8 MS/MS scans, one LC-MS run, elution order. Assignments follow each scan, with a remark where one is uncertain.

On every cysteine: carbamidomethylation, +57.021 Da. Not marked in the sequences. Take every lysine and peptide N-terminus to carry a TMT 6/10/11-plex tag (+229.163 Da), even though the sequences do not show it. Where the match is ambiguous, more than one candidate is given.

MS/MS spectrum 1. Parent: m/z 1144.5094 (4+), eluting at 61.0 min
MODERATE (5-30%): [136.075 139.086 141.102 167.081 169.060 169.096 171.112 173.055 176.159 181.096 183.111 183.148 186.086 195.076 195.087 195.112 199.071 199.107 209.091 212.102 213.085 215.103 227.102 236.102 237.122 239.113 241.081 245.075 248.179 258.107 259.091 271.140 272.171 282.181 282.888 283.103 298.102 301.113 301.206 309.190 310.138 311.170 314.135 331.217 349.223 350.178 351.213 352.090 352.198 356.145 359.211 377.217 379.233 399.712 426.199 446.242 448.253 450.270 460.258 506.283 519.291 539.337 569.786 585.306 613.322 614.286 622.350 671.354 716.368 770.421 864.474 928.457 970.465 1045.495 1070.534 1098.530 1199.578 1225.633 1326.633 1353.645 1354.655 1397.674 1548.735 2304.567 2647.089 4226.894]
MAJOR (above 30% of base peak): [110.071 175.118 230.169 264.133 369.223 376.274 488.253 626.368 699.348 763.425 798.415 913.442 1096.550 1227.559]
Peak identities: 175.118 [y1 +R], 272.171 [y2 +P], 369.223 [y3 +P], 506.283 [y4 +H], 928.457 [y8], 1096.550 [y10 +PA], 1353.645 [y12 +QE], 359.211 [b1 +E], 488.253 [b2 +E], 585.306 [b3 +P], 699.348 [b4 +N], 798.415 [b5 +V], 913.442 [b6 +D], 970.465 [b7 +G], 1098.530 [b8 +Q], 1227.559 [b9 +E], 1326.633 [b10 +V], 1397.674 [b11 +A], 351.213 [y3-H2O], 352.198 [y3-NH3], 331.217 [a1], 460.258 [a2], 671.354 [a4], 770.421 [a5], 1070.534 [a8], 141.102 [internal AP-CO], 169.096 [internal AP], 171.112 [internal VA], 173.055 [internal DG], 186.086 [internal GQ], 195.087 [internal HG], 195.112 [internal PP], 199.107 [internal EP-CO], 209.091 [internal EP-H2O], 212.102 [internal PN], 215.103 [internal VD], 227.102 [internal EP], 258.107 [internal QE], 271.140 [internal AAQ], 282.181 [internal PLA], 301.113 [internal DGQ], 311.170 [internal PNV], 352.090 [internal PSS[+79.9663]], 379.233 [internal PPLA], 426.199 [internal PNVD], 450.270 [internal PPLAA], 110.071 [H immonium], 230.169 [tag ion], 1354.655 [y12 13C]
ID: EEPNVDGQEVAPSS[+79.9663]PPLAAQS[+79.9663]PEGNHGHQEPASTSFHPPR via the M+1 peak
Probability: 50%
Also possible: EEPNVDGQEVAPS[+79.9663]S[+79.9663]PPLAAQSPEGNHGHQEPASTSFHPPR via the M+1 peak (confidence 20%); EEPNVDGQEVAPS[+79.9663]SPPLAAQS[+79.9663]PEGNHGHQEPASTSFHPPR via the M+1 peak (confidence 10%); EEPNVDGQEVAPS[+79.9663]S[+79.9663]PPLAAQSPEGN[+0.9840]HGHQEPASTSFHPPR (confidence 5%)

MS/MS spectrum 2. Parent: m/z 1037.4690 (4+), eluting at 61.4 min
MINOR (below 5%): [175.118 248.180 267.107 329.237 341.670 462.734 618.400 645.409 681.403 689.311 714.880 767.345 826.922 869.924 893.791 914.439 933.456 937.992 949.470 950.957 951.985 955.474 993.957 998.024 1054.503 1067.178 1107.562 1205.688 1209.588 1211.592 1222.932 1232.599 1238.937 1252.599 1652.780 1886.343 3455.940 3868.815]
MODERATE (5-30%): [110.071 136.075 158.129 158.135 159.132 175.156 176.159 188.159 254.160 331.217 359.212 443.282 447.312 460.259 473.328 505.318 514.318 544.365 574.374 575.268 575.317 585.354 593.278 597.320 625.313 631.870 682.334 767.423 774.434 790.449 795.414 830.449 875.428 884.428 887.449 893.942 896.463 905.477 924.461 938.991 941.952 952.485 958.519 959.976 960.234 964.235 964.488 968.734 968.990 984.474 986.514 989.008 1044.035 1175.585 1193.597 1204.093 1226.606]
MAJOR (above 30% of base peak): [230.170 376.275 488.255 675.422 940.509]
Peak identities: 376.275 [y1 +K], 505.318 [y2 +E], 618.400 [y3 +L], 675.422 [y4 +G], 790.449 [y5 +D], 905.477 [y6 +D], 631.870 [y7 2+ +K], 681.403 [y8 2+ +V], 774.434 [y10 2+ +GE], 359.212 [b1 +E], 488.255 [b2 +E], 625.313 [b3 +H], 682.334 [b4 +G], 341.670 [b4 2+], 795.414 [b5 +I], 924.461 [b6 +E], 462.734 [b6 2+], 830.449 [y11-NH3 2+], 937.992 [y13-H3PO4 2+], 986.514 [y14-H3PO4 2+], 1193.597 [b9-H3PO4], 331.217 [a1], 460.259 [a2], 597.320 [a3], 767.423 [a5], 896.463 [a6], 110.071 [H immonium], 230.170 [tag ion]
ID: EEHGIELSS[+79.9663]PRHS[+79.9663]DNPS[+79.9663]EEGEVKDDGLEK
Probability: 80%
Also possible: EEHGIELS[+79.9663]SPRHS[+79.9663]DNPS[+79.9663]EEGEVKDDGLEK (confidence 10%)

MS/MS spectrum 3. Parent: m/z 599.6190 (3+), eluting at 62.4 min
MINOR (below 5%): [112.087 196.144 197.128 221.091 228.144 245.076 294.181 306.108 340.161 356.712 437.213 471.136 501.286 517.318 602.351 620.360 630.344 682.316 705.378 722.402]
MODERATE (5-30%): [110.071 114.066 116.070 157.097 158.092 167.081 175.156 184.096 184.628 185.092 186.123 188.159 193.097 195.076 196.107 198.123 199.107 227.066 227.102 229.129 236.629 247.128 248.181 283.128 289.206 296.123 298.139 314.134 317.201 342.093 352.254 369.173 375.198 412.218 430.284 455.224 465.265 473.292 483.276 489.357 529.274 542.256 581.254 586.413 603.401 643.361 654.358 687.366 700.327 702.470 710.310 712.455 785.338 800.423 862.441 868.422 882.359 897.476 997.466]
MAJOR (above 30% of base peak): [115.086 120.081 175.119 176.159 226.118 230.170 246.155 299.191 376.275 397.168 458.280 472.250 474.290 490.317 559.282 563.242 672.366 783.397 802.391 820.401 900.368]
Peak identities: 175.119 [y1 +R], 246.155 [y2 +A], 375.198 [y3 +E], 472.250 [y4 +P], 236.629 [y4 2+], 559.282 [y5 +S], 672.366 [y6 +L], 800.423 [y7 +Q], 897.476 [y8 +P], 397.168 [b1 +S[+79.9663]], 581.254 [b3 +PS], 785.338 [b5 +FG], 900.368 [b6 +D], 158.092 [y1-NH3], 228.144 [y2-H2O], 229.129 [y2-NH3], 455.224 [y4-NH3], 542.256 [y5-NH3], 654.358 [y6-H2O], 783.397 [y7-NH3], 483.276 [b3-H3PO4], 563.242 [b3-H2O], 630.344 [b4-H3PO4], 710.310 [b4-H2O], 687.366 [b5-H3PO4], 802.391 [b6-H3PO4], 882.359 [b6-H2O], 369.173 [a1], 157.097 [internal PS-CO], 167.081 [internal PS-H2O], 185.092 [internal PS], 198.123 [internal PQ-CO], 199.107 [internal PE-CO], 226.118 [internal PQ], 227.102 [internal PE], 296.123 [internal SPE-H2O], 298.139 [internal PEA], 314.134 [internal SPE], 112.087 [R-NH3 immonium], 120.081 [F immonium], 230.170 [tag ion]
ID: S[+79.9663]PSFGDPQLSPEAR
Probability: 85%
Also possible: SPS[+79.9663]FGDPQLSPEAR (confidence 10%)
Elemental formula: C72[13C]4H119N19[15N]O28P
Calculated monoisotopic mass: 1795.8345 Da
Precursor mass error: +0.4 ppm

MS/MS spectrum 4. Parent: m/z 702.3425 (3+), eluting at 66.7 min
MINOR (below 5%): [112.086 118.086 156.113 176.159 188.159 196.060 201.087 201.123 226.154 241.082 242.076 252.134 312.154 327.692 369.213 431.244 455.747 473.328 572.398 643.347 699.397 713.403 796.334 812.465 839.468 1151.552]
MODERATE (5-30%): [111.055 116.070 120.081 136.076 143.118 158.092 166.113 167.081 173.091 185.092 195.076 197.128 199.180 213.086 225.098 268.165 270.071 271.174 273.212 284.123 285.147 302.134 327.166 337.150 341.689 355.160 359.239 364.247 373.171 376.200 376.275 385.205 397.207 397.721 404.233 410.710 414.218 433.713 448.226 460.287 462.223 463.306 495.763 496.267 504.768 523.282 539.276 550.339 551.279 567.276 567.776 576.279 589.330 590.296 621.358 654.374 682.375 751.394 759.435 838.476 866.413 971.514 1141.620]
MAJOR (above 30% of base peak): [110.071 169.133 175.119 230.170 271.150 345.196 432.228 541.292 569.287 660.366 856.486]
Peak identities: 175.119 [y1 +R], 359.239 [y3 +AI], 460.287 [y4 +T], 589.330 [y5 +E], 660.366 [y6 +A], 759.435 [y7 +V], 856.486 [y8 +P], 971.514 [y9 +D], 1141.620 [y11 +GL], 345.196 [b1 +D], 432.228 [b2 +S], 569.287 [b3 +H], 285.147 [b3 2+], 682.375 [b4 +L], 341.689 [b4 2+], 158.092 [y1-NH3], 271.174 [y2-NH3], 838.476 [y8-H2O], 839.468 [y8-NH3], 414.218 [b2-H2O], 551.279 [b3-H2O], 751.394 [b5-H3PO4], 376.200 [b5-H3PO4 2+], 866.413 [b6-H3PO4], 433.713 [b6-H3PO4 2+], 462.223 [b7-H3PO4 2+], 1151.552 [b9-H3PO4], 576.279 [b9-H3PO4 2+], 404.233 [a2], 541.292 [a3], 654.374 [a4], 169.133 [internal PV-CO], 173.091 [internal TA], 185.092 [internal DP-CO], 197.128 [internal PV], 201.087 [internal AE], 213.086 [internal DP], 225.098 [internal SH], 268.165 [internal PVA], 284.123 [internal AET-H2O], 302.134 [internal AET], 312.154 [internal DPV], 373.171 [internal AETA], 397.207 [internal PVAE], 110.071 [H immonium], 112.086 [R-NH3 immonium], 230.170 [tag ion]
ID: DSHLS[+79.9663]N[+0.9840]GLDPVAETAIR
Probability: 90%
Also possible: -
Elemental formula: C83[13C]4H143N23[15N]O34P
Calculated monoisotopic mass: 2104.0041 Da
Precursor mass error: +0.8 ppm

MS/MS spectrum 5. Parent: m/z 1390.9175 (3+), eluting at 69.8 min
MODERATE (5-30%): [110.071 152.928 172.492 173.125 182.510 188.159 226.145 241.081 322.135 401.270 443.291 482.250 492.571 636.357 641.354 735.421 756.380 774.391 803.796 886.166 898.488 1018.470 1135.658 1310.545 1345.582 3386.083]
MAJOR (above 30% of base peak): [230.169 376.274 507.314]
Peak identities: 376.274 [y1 +K], 507.314 [y2 +M], 636.357 [y3 +E], 735.421 [y4 +V], 898.488 [y5 +Y], 443.291 [b2 +GR], 774.391 [b5 +ESD], 1018.470 [b7 +ED], 641.354 [b4-H2O], 756.380 [b5-H2O], 110.071 [H immonium], 230.169 [tag ion]
ID: GRESDEDT[+79.9663]EDAS[+79.9663]ET[+79.9663]DLAKHDEEDYVEMK
Probability: 80%
Also possible: -

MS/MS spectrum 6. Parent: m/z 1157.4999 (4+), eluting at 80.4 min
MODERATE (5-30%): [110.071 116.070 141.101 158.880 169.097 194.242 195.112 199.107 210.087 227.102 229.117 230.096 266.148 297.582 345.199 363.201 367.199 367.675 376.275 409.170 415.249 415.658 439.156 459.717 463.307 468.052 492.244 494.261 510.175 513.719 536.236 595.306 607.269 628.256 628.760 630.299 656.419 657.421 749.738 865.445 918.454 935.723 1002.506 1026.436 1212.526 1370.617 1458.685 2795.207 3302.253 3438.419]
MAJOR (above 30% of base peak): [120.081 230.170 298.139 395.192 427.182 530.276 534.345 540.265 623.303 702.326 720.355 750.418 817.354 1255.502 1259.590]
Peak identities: 376.275 [y1 +K], 463.307 [y2 +S], 534.345 [y3 +A], 750.418 [y5 +SE], 865.445 [y6 +D], 1002.506 [y7 +H], 1259.590 [y9 +PC], 630.299 [y9 2+], 1458.685 [y11 +AQ], 415.249 [b2 +GQ], 530.276 [b3 +N[+0.9840]], 702.326 [b5 +GD], 817.354 [b6 +D], 367.199 [y5-NH3 2+], 1370.617 [y10-NH3], 266.148 [internal PPA], 298.139 [internal PAE], 363.201 [internal PPPA], 395.192 [internal PPAE], 427.182 [internal PEAE], 492.244 [internal PPPAE], 494.261 [internal PPAEV], 510.175 [internal PCHD], 540.265 [internal PEAEL], 623.303 [internal PPAEVE], 110.071 [H immonium], 120.081 [F immonium], 230.170 [tag ion]
ID: GQN[+0.9840]GDDS[+79.9663]SAGGDFPPPAEVEPT[+79.9663]PEAELLAQPCHDSEASK via the M+1 peak
Probability: 90%
Also possible: -
Elemental formula: C183[13C]8H293N47[15N]2O78P2S
Calculated monoisotopic mass: 4624.9872 Da

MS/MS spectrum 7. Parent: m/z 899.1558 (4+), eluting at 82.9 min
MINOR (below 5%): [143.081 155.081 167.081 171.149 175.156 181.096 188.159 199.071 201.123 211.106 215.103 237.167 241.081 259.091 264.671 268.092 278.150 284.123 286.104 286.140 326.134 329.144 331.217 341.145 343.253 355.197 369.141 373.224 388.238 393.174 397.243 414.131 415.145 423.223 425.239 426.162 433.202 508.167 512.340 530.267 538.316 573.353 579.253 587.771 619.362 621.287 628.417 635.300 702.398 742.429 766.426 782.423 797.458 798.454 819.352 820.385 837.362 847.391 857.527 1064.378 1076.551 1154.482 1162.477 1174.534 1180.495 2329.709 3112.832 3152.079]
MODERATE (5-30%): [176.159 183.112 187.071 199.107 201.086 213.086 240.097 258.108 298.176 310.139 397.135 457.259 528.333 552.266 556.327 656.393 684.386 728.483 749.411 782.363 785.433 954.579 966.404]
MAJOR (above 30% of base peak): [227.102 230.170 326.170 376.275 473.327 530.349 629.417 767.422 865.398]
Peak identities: 376.275 [y1 +K], 473.327 [y2 +P], 237.167 [y2 2+], 530.349 [y3 +G], 629.417 [y4 +V], 728.483 [y5 +V], 857.527 [y6 +E], 954.579 [y7 +P], 331.217 [b1 +T], 388.238 [b2 +G], 782.363 [b5 +S[+79.9663]VQ], 512.340 [y3-H2O], 457.259 [b3-H3PO4], 556.327 [b4-H3PO4], 684.386 [b5-H3PO4], 865.398 [b6-H3PO4], 1174.534 [b9-H3PO4], 143.081 [internal AA], 155.081 [internal GP], 187.071 [internal DA], 199.107 [internal PE-CO], 201.086 [internal AE], 213.086 [internal PD], 215.103 [internal VD], 227.102 [internal PE], 241.081 [internal EE-H2O], 258.108 [internal DAA], 259.091 [internal EE], 286.140 [internal VDA], 310.139 [internal PPD], 326.170 [internal PDL], 329.144 [internal AAEG], 423.223 [internal PPDL], 425.239 [internal PEVV], 552.266 [internal PPDLE], 230.170 [tag ion]
ID: TGS[+79.9663]VQT[+79.9663]PPDLES[+79.9663]SEEVDAAEGAPEVVGPK
Probability: 50%
Also possible: TGS[+79.9663]VQT[+79.9663]PPDLESS[+79.9663]EEVDAAEGAPEVVGPK (confidence 50%)

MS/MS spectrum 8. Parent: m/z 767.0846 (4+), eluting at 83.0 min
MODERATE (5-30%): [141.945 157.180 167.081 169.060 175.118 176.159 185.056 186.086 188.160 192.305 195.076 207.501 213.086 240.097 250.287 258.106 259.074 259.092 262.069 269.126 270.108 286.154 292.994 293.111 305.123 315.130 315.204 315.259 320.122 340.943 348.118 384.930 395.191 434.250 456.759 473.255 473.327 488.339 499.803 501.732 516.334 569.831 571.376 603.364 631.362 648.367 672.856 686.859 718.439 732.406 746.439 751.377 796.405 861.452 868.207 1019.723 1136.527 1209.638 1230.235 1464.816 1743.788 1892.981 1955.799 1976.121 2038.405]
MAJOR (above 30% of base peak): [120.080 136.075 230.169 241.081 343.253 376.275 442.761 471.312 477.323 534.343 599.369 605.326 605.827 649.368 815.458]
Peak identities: 376.275 [y1 +K], 477.323 [y2 +T], 534.343 [y3 +G], 649.368 [y4 +N[+0.9840]], 796.405 [y5 +M[+15.9949]], 343.253 [b1 +L], 471.312 [b2 +Q], 599.369 [b3 +Q], 746.439 [b4 +F], 516.334 [y3-H2O], 631.362 [y4-H2O], 732.406 [y5-CH4SO], 861.452 [y6-CH4SO], 815.458 [b5-H3PO4], 315.259 [a1], 571.376 [a3], 718.439 [a4], 186.086 [internal GQ], 240.097 [internal QE-H2O], 241.081 [internal EE-H2O], 258.106 [internal QE], 259.092 [internal EE], 293.111 [internal YE], 315.130 [internal EGQ], 120.080 [F immonium], 136.075 [Y immonium], 230.169 [tag ion]
ID: LQQFS[+79.9663]PLS[+79.9663]DYEGQEEEM[+15.9949]N[+0.9840]GTK
Probability: 90%
Also possible: -
Elemental formula: C119[13C]8H197N27[15N]2O52P2S
Calculated monoisotopic mass: 3064.3067 Da
Precursor mass error: +0.8 ppm

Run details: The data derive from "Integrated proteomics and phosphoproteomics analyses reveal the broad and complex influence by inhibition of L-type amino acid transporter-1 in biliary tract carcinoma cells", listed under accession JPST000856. Organism(s): Homo sapiens. Digestion was done with trypsin. Spectrometer: Q Exactive.